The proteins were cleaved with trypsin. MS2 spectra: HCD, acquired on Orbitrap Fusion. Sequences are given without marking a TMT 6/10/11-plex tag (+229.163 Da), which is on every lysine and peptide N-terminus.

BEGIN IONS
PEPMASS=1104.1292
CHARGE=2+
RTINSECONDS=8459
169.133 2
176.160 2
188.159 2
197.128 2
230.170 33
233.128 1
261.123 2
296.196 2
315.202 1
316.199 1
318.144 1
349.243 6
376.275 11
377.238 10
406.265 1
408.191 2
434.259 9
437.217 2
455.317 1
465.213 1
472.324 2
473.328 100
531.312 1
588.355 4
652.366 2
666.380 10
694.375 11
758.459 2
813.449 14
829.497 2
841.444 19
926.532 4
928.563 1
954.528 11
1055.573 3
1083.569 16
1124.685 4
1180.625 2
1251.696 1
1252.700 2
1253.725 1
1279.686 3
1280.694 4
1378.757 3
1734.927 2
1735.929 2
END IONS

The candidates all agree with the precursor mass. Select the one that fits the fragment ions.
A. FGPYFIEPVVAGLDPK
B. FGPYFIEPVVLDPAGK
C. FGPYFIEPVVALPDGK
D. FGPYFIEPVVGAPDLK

Result: A, FGPYFIEPVVAGLDPK.

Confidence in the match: 99%
Fragment annotation: 169.133: int(PV-28), 197.128: int(PV), 230.170: intact tag, 233.128: int(PY-28), 261.123: int(PY), 296.196: int(PVV), 318.144: int(GPY), 349.243: a1, 376.275: y1, 377.238: b1, 406.265: a2, 408.191: int(PYF), 434.259: b2, 455.317: y2-18, 465.213: int(GPYF), 473.328: y2, 531.312: b3, 588.355: y3, 666.380: a4, 694.375: b4, 758.459: y5, 813.449: a5, 829.497: y6, 841.444: b5, 926.532: a6, 928.563: y7, 954.528: b6, 1055.573: a7, 1083.569: b7, 1124.685: y9, 1180.625: b8, 1251.696: a9, 1252.700: a9 M+1, 1253.725: y10, 1279.686: b9, 1280.694: b9 M+1, 1378.757: b10, 1734.927: b14, 1735.929: b14 M+1